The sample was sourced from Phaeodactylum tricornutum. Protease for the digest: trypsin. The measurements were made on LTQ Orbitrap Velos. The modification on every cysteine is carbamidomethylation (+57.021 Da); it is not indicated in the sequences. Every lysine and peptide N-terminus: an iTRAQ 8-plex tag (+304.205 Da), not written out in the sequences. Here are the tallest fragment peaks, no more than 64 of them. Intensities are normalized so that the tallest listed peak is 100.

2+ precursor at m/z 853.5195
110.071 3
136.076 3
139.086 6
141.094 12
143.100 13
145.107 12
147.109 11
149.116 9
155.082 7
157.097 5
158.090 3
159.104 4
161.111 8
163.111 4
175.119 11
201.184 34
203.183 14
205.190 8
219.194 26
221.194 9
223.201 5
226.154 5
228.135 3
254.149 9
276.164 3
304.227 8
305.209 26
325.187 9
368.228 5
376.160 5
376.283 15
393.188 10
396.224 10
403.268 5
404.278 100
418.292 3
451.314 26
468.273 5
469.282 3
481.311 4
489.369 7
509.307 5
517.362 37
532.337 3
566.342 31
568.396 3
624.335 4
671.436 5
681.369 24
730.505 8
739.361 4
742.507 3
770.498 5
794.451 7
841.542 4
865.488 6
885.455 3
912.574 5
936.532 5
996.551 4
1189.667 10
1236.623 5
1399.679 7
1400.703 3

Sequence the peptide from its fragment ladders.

The precursor at m/z 853.5195 with charge 2+ has a neutral mass of 1705.024 Da.

y series, C-terminal end first, starting from the mass of water plus a proton (19.018):
y1 451.314: +432.296 = K(+304.21)
y2 566.342: +115.028 = D
y3 681.369: +115.027 = maybe D
y4 794.451: +113.082 = L/I
y5 865.488: +71.037 = A
y6 936.532: +71.044 = A
y 1189.667: +253.135 = a gap consistent with P + R
Whole peptide (MH+) minus the last y ion: 516.36 = a gap consistent with L/I + V, after taking off the terminal +304.21

Starting from a proton (1.007), the b series reads from the N-terminus:
b1 404.278: +403.271 = V with the terminal +304.21
b2 517.362: +113.084 = L/I
b4 671.436: +154.074 = a gap consistent with G + P
b5 770.498: +99.062 = V
b6 841.542: +71.044 = A
b7 912.574: +71.032 = A

These steps get as far as VL[154.074 Da]VAAL[115.027 Da]DK, leaving the gaps open. L is written for L/I.

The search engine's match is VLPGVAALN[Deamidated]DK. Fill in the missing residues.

154.074: PG, 154.074 by calculation
115.027: N[Deamidated], 115.027 by calculation
The peptide's calculated mass is 1705.024 Da.

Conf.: 99%
Fragment assignments: 404.278 = b1; 517.362 = b2; 566.342 = y2; 305.209 = whole tag; 451.314 = y1; 681.369 = y3; 376.283 = a1; 1189.667 = y9; 396.224 = internal PGVAA; 254.149 = internal PGV; 325.187 = internal PGVA; 794.451 = y4; 489.369 = a2; 155.082 = internal PG; 865.488 = y5; 157.097 = internal GV; 671.436 = b4; 770.498 = b5; 509.307 = internal PGVAAL; 912.574 = b7; 936.532 = y6; 841.542 = b6; 742.507 = a5; 228.135 = internal GVA